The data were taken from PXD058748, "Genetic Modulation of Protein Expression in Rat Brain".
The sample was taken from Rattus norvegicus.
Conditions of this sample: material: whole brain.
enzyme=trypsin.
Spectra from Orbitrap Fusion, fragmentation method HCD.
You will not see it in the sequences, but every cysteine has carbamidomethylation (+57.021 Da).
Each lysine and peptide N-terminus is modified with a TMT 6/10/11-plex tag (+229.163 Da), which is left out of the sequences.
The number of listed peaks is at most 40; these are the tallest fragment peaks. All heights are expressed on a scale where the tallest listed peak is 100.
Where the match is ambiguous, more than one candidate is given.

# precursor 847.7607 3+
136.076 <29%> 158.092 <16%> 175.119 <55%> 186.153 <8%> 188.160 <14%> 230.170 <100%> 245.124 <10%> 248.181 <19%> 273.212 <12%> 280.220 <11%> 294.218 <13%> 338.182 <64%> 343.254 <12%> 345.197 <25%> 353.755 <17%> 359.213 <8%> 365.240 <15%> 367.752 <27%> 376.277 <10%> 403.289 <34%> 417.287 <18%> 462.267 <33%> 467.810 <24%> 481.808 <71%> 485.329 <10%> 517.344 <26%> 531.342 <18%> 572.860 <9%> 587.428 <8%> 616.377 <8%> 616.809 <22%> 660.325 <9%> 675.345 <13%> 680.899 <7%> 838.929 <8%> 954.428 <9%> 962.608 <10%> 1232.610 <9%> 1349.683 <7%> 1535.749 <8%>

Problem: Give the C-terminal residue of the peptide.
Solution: That is arginine (R).

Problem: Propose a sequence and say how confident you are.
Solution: KFVEVM[Oxidation]SEYNATQSDYR
Estimated confidence: very strong, 99%

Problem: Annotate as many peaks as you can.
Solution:
mz,ion
230.17,intact tag
481.81,b4²⁺
338.18,y2
175.12,y1
136.08,imm. Y
367.75,b2²⁺
417.29,b3²⁺
531.34,b5²⁺
158.09,y1-NH3
294.22,b1²⁺
962.61,b4
954.43,y8
587.43,b1

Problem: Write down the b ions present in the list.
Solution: b1, b2, b3, b4 and b5.

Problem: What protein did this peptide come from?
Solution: Syntaxin-1A (Stx1a, P32851), residues 126 to 142.

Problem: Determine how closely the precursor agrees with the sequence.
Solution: Calc. m/z 847.7614, error -0.8 ppm.